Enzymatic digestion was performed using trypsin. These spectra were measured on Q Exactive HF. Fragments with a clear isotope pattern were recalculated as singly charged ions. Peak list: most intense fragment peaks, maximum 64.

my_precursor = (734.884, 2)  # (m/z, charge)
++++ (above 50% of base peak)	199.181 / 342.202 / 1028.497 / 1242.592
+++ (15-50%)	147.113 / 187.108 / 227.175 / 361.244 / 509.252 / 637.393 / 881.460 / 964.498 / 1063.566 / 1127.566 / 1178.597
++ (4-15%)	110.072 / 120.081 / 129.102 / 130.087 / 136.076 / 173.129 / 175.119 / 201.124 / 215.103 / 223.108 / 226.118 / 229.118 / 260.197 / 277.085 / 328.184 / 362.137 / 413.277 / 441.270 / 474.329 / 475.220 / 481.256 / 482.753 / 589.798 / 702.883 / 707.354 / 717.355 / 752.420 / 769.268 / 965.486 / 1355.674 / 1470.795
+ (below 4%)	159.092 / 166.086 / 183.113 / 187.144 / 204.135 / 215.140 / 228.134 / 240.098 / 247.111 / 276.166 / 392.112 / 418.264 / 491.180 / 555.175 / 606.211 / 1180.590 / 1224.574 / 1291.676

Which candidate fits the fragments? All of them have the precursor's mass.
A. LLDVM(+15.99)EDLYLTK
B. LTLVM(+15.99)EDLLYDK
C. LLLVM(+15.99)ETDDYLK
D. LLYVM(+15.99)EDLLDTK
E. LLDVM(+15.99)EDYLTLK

LLDVM(+15.99)EDYLTLK (E).

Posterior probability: 99%
Annotation: y1-H2O (129.102) | y1-NH3 (130.087) | Imm-Y (136.076) | y1 (147.113) | int(DV-CO) (187.108) | int(LT-CO) (187.144) | a2 (199.181) | int(LD-CO) (201.124) | int(DV) (215.103) | int(LT) (215.140) | b2 (227.175) | int(LD) (229.118) | int(VM(+15.99)) (247.111) | y2 (260.197) | int(M(+15.99)E) (277.085) | b3 (342.202) | y3 (361.244) | int(DVM(+15.99)) (362.137) | int(M(+15.99)ED) (392.112) | a4 (413.277) | b4 (441.270) | y4 (474.329) | int(LDVM(+15.99)) (475.220) | int(DVM(+15.99)E) (491.180) | int(M(+15.99)EDY) (555.175) | y5 (637.393) | prec-CH4SO++ (702.883) | b6 (717.355) | y6 (752.420) | y7 (881.460) | y8-CH4SO (964.498) | y8 (1028.497) | y9-CH4SO (1063.566) | y9 (1127.566) | y10-CH4SO (1178.597) | y10-H2O (1224.574) | y10 (1242.592) | y11-CH4SO (1291.676) | y11 (1355.674)